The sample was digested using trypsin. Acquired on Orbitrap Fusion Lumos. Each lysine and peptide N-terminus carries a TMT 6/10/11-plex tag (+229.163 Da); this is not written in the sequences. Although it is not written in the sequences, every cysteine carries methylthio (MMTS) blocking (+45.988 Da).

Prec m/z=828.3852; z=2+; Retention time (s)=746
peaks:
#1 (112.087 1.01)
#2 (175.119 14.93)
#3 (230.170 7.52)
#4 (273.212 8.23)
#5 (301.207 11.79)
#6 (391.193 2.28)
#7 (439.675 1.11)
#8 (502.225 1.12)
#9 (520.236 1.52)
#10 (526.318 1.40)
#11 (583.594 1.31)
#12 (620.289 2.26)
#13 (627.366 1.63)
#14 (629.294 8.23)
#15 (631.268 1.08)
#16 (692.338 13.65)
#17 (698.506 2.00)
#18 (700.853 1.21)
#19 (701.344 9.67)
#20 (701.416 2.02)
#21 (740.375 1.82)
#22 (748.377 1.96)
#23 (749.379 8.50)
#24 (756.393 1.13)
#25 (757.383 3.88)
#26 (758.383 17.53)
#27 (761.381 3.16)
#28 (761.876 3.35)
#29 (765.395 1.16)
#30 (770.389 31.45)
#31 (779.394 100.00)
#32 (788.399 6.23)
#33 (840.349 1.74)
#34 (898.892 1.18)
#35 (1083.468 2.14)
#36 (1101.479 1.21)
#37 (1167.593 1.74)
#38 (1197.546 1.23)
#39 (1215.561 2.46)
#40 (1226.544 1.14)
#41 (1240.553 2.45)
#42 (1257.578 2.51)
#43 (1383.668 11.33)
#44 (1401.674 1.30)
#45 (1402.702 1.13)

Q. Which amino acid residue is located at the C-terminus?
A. R = arginine.

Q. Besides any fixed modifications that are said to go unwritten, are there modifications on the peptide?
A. Yes; phosphorylation on S6.

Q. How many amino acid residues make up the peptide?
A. Peptide length = 12 residues.

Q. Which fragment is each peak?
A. 175.119 (y_1 +R) | 391.193 (y_3 +TD) | 520.236 (y_4 +E) | 301.207 (b_1 +A) | 526.318 (b_3 +PQ) | 627.366 (b_4 +T) | 502.225 (y_4-H2O) | 631.268 (y_5-H2O) | 1257.578 (y_11-H3PO4) | 629.294 (y_11-H3PO4++) | 1167.593 (b_9-H3PO4) | 1383.668 (b_11-H3PO4) | 692.338 (b_11-H3PO4++) | 273.212 (a_1) | 779.394 (precursor-H3PO4++) | 112.087 (imm(R-NH3)) | 230.170 (cleaved tag)

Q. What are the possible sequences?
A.
1. APQTGS[Phospho]REETDR - strong